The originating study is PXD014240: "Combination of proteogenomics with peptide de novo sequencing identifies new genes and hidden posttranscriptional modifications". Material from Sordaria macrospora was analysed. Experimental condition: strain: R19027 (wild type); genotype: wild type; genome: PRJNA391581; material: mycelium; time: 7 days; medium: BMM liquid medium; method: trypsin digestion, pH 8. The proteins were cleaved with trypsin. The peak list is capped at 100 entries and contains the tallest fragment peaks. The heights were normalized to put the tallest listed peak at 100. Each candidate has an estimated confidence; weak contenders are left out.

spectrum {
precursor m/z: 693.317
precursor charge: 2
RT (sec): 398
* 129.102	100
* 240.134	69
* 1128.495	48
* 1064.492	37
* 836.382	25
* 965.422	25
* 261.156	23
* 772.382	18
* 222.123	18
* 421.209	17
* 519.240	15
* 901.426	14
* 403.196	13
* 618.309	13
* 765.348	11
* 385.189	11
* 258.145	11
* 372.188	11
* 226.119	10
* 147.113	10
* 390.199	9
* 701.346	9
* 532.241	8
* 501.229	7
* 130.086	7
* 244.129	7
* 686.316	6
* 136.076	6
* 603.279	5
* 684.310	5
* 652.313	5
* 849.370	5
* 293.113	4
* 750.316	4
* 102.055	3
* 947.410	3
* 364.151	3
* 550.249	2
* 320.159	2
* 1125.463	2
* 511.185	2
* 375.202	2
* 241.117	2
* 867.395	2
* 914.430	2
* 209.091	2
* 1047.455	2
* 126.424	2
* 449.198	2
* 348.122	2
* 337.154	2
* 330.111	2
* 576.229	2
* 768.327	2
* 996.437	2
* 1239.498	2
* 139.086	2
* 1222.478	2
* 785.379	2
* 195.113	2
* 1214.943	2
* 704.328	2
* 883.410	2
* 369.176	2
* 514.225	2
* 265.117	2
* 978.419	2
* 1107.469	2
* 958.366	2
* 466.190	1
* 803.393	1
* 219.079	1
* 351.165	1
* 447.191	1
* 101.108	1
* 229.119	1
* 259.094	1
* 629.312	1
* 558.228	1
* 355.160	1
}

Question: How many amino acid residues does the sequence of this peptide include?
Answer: It contains 11 residues.

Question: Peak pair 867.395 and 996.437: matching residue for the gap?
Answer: Difference 129.042, in line with glutamate (E) (residue mass 129.043).

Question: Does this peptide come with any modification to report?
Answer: Yes. Reportable: oxidation on M6.

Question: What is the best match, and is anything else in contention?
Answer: EKYEAM[Oxidation]VEENK
Match probability: 99%

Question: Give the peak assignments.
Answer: imm. K (101.108); a1 (102.055); y1-18 (129.102); y1-17 (130.086); imm. Y (136.076); y1 (147.113); int AM[Oxidation] (219.079); int VE (229.119); b2-18 (240.134); b2-17 (241.117); y2-17 (244.129); b2 (258.145); int EE (259.094); y2 (261.156); int YE-28 (265.117); int YE (293.113); int EAM[Oxidation]-18 (330.111); int EAM[Oxidation] (348.122); int YEA (364.151); y3-18 (372.188); y3 (390.199); b3-18 (403.196); b3 (421.209); int EAM[Oxidation]V (447.191); y4-18 (501.229); int YEAM[Oxidation] (511.185); y4 (519.240); b4-18 (532.241); b4 (550.249); b5-18 (603.279); y5 (618.309); p-18^2 (684.310); y6-64 (701.346); b6-64 (704.328); b6-18 (750.316); y6 (765.348); b6 (768.327); y7-64 (772.382); b7-64 (803.393); y7 (836.382); b7-18 (849.370); b7 (867.395); y8-64 (901.426); y8-18 (947.410); y8 (965.422); b8-18 (978.419); b8 (996.437); y9-64 (1064.492); b9-18 (1107.469); b9 (1125.463); y9 (1128.495); b10-17 (1222.478)

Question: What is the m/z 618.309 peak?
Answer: m/z 618.309 = y5; the last 5 residues (VEENK), charge 1+.

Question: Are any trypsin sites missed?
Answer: Missed cleavage count: 1; located after K2.

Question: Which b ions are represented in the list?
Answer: b2, b3, b4, b6, b7, b8 and b9.